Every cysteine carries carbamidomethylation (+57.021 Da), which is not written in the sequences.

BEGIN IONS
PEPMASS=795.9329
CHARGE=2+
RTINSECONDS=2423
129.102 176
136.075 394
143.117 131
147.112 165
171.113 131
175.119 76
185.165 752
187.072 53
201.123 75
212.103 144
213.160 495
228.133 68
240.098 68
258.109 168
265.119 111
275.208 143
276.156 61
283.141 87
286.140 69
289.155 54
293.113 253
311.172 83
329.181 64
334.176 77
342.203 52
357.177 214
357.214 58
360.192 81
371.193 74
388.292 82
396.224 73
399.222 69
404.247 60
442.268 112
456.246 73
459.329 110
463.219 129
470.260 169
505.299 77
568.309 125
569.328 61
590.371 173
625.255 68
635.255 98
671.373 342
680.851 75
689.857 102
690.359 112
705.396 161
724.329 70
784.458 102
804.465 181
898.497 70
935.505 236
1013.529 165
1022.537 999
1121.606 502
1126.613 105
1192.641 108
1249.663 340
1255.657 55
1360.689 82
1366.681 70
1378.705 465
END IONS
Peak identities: 147.112 = y1 +K, 275.208 = y2 +K, 388.292 = y3 +L, 459.329 = y4 +A, 590.371 = y5 +M, 705.396 = y6 +D, 804.465 = y7 +V, 935.505 = y8 +M, 1022.537 = y9 +S, 1121.606 = y10 +V, 1192.641 = y11 +A, 1249.663 = y12 +G, 1378.705 = y13 +E, 689.857 = y13(2+), 213.160 = b2 +IV, 342.203 = b3 +E, 399.222 = b4 +G, 470.260 = b5 +A, 569.328 = b6 +V, 129.102 = y1-H2O, 1360.689 = y13-H2O, 680.851 = y13-H2O(2+), 185.165 = a2, 442.268 = a5, 143.117 = int AV-CO, 171.113 = int AV, 187.072 = int EG, 228.133 = int GAV, 240.098 = int EGA-H2O, 258.109 = int EGA, 286.140 = int VEG, 357.177 = int VEGA, 690.359 = y13(2+) isotope
What it could be:
  IVEGAVSMVDMALKK (prob. 0.99)
PTMs: none; Calculated monoisotopic mass: 1589.8521 Da; Intensity explained: 67%; Cleavages seen: 13 of 14; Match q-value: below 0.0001; Neutral mass: 1589.851 Da; Stretches of unproven order: I1-V2

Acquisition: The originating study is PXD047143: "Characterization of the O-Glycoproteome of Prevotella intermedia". Taxonomy: Prevotella intermedia ATCC 25611 = DSM 20706. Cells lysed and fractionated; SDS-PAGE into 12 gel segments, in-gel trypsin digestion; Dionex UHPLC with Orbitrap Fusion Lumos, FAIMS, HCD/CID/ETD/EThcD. Conditions of this sample: strain: ATCC 25611. Enzyme used for proteolysis: trypsin. Mass spectrometer: Orbitrap Fusion Lumos.